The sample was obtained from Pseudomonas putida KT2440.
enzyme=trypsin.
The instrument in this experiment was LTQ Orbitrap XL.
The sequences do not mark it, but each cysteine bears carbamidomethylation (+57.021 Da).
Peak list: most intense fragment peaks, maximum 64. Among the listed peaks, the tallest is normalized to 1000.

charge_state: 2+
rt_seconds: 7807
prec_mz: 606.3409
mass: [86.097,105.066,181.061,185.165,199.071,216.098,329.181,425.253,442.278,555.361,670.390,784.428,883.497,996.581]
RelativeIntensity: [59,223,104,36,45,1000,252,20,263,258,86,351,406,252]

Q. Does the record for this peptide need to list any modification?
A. None.

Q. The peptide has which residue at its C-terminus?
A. Arginine (R)

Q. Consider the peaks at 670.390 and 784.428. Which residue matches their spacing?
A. That is a gap of 114.038, so it matches asparagine (N) (residue mass 114.043).

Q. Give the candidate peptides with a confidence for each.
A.
* SQIVNDLPLGR (confidence 99%)

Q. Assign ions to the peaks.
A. 86.097 -> imm(L/I), 199.071 -> b2-NH3+, 216.098 -> b2+, 329.181 -> b3+, 425.253 -> y4-NH3+, 442.278 -> y4+, 555.361 -> y5+, 670.390 -> y6+, 784.428 -> y7+, 883.497 -> y8+, 996.581 -> y9+